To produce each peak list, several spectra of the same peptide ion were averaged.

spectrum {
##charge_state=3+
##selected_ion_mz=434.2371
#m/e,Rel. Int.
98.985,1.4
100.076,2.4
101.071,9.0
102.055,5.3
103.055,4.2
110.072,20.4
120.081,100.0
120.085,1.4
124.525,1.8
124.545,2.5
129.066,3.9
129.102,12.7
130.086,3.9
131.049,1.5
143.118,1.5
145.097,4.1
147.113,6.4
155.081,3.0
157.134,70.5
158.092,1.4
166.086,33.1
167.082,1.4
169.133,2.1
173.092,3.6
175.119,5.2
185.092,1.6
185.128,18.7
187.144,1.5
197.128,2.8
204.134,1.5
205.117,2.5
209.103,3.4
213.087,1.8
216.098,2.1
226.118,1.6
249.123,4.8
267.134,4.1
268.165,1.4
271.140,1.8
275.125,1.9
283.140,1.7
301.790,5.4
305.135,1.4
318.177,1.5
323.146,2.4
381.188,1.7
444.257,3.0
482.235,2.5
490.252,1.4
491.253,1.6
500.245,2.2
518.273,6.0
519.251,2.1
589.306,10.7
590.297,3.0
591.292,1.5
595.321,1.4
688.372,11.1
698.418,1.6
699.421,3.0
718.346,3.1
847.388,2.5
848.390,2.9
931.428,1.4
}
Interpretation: AGAAQTIVASQQR (prob. 0.90)
Modifications: none
Chemical formula: C53H93N19O19
Matched intensity: 13%
Source protein: Molybdopterin-guanine dinucleotide biosynthesis adapter protein (mobB, P32125)
Position in protein: 63-75
Residues the ladder does not order: A1-G2, Q5-T6, S10-Q12
Explained peaks:
y6 688.372
y5 589.306
a2 101.071
y4 518.273
y1 175.119
b2 129.066
b6-H2O 482.235
b6 500.245
b4 271.140
b5-H2O 381.188
y1-NH3 158.092
b7-H2O 595.321

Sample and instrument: Source species: Escherichia coli. Acquired with HCD fragmentation.